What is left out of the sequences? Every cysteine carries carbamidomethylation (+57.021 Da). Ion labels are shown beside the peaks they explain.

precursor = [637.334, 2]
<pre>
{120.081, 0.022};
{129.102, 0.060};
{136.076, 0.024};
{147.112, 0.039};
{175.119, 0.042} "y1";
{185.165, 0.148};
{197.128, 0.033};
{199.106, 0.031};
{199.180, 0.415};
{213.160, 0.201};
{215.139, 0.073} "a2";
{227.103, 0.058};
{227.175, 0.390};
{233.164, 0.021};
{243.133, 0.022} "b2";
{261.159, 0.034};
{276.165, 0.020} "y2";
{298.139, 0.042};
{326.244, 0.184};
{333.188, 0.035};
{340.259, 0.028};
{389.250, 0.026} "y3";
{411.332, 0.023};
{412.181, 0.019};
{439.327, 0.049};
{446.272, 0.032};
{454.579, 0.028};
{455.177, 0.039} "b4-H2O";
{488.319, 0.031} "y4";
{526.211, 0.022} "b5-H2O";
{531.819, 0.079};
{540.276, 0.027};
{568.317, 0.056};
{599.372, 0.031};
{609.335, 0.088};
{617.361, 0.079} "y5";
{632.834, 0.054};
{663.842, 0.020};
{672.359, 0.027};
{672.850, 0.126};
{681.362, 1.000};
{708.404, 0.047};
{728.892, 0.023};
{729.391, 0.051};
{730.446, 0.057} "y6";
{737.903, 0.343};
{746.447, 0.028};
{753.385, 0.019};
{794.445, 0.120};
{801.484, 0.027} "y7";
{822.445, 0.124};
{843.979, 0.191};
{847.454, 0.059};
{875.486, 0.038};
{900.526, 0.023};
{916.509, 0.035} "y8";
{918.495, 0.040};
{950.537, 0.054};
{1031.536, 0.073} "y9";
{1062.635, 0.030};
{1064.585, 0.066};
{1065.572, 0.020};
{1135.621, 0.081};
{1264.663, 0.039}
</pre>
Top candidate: ELDDALEVITR (probable, 90%)
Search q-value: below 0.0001
Order taken from the database: E1-L2

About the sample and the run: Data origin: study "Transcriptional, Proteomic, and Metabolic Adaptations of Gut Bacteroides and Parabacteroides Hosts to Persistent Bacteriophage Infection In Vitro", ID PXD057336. Enzymatic digestion was performed using trypsin. Data were collected with HCD fragmentation on Orbitrap Exploris 480.